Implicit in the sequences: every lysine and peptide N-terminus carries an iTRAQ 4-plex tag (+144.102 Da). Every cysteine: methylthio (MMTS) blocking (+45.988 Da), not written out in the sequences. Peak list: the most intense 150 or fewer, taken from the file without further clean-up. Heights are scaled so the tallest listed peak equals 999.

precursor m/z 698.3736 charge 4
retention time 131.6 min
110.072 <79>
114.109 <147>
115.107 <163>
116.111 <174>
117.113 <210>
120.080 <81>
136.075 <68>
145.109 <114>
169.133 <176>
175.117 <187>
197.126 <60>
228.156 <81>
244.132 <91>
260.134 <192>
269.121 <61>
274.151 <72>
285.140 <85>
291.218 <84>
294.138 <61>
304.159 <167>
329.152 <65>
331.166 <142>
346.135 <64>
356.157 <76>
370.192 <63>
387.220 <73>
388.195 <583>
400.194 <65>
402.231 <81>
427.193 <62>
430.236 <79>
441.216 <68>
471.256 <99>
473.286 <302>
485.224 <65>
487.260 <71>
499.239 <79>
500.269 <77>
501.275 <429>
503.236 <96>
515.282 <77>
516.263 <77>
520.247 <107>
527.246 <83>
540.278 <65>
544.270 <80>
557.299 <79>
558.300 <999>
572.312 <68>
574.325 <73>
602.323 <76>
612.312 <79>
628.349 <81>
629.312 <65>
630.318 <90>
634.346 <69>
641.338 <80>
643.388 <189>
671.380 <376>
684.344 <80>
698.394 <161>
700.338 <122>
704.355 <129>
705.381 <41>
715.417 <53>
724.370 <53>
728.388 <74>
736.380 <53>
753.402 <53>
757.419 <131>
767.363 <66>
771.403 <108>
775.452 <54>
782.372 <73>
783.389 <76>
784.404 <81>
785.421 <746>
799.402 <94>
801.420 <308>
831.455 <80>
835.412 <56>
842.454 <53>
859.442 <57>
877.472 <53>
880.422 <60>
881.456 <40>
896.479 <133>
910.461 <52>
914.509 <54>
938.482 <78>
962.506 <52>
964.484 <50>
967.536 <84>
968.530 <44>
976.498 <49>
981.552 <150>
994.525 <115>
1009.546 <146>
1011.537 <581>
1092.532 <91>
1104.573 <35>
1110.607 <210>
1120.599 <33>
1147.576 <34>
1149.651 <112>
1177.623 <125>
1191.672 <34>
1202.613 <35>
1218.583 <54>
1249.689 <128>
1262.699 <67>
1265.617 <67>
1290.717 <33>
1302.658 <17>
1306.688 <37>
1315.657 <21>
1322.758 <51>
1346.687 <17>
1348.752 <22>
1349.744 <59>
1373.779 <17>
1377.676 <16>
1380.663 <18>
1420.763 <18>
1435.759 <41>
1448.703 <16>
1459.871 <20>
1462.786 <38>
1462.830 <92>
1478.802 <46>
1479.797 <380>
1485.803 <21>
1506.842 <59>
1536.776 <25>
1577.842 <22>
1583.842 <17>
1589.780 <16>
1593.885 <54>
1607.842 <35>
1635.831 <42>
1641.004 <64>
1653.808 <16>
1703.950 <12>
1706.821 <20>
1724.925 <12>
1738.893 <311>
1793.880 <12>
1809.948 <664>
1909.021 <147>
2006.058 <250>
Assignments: 175.12 [y1 +R] | 304.16 [y2 +E] | 704.36 [y6] | 801.42 [y7 +P] | 914.51 [y8 +L] | 1011.54 [y9 +P] | 1110.61 [y10 +V] | 1479.80 [y13 +NVR] | 1738.89 [y16 +GSD] | 1809.95 [y17 +A] | 1909.02 [y18 +V] | 2006.06 [y19 +P] | 260.13 [b1 +D] | 331.17 [b2 +A] | 388.20 [b3 +G] | 501.28 [b4 +L] | 558.30 [b5 +G] | 671.38 [b6 +L] | 785.42 [b7 +N] | 981.55 [b9 +PV] | 783.39 [y7-H2O] | 896.48 [y8-H2O] | 994.53 [y9-NH3] | 1249.69 [y11-NH3] | 1348.75 [y12-NH3] | 1462.79 [y13-NH3] | 1577.84 [y14-NH3] | 540.28 [b5-H2O] | 881.46 [b17-H2O²⁺] | 643.39 [a6] | 169.13 [int PV-CO] | 197.13 [int PV] | 527.25 [int PVAGSD] | 145.11 [intact tag] | 114.11 [reporter] | 115.11 [reporter] | 116.11 [reporter] | 117.11 [reporter]
Candidate: DAGLGLNPVAGSDNVRVPLPALSEER
ID confidence: secure
PTMs: only the fixed ones | Molecular formula: C117[13C]3H200N35[15N]O40 | Protein: Ribosome-recycling factor (frr, A0A2W1KH42) | Residues: 85-110 | Organism: Acidithiobacillus ferrooxidans | Neutral mass: 2789.465 Da

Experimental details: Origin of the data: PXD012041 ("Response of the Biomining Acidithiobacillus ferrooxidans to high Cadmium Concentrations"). Sample source (organism): Acidithiobacillus ferrooxidans ATCC 53993. Sample details: strain: ATCC 53993; material: cells; itraq mix: control (114), adapted to 100 mM CdSO4 (115), 60 min shock in 75 mM CdSO4 (116). The sample was digested using trypsin. Acquisition instrument: TripleTOF 5600.